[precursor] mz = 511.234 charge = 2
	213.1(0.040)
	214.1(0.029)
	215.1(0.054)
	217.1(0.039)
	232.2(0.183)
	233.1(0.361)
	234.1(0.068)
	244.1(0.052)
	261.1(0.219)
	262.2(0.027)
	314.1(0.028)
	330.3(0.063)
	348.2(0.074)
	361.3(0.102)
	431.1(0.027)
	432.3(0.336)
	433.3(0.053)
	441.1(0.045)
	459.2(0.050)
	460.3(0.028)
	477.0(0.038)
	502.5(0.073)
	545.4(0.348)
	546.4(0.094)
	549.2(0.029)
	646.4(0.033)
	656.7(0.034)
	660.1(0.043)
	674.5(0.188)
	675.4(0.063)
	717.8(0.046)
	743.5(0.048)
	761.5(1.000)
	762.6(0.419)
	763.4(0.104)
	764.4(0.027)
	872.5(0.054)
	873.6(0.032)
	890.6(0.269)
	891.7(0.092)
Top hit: MESEIAEGR (99%)
Modified residues: none; Monoisotopic mass: 1020.4546 Da; Intensity explained: 83%; Measured neutral mass: 1020.453 Da; Order not shown by the fragments: G8-R9
Fragment matches: 761.5 y7 | 762.6 y7 13C | 233.1 a2 | 545.4 y5 | 432.3 y4 | 890.6 y8 | 261.1 b2 | 674.5 y6 | 232.2 y2 | 361.3 y3 | 546.4 y5 13C | 891.7 y8 13C | 348.2 b3 | 502.5 prec-H2O²⁺ | 675.4 y6 13C | 330.3 b3-H2O | 872.5 y8-H2O | 433.3 y4 13C | 459.2 b4-H2O | 743.5 y7-H2O

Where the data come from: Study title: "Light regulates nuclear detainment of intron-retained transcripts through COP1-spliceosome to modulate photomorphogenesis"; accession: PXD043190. The biological material was derived from Arabidopsis thaliana. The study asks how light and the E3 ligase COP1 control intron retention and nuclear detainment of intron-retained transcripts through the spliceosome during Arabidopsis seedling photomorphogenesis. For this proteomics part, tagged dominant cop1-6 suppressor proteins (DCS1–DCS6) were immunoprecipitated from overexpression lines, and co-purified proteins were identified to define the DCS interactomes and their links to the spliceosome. Proteins were proteolysed with trypsin. Instrument: Orbitrap Fusion, HCD. Fragments were measured at unit resolution, so match them within 0.5 m/z.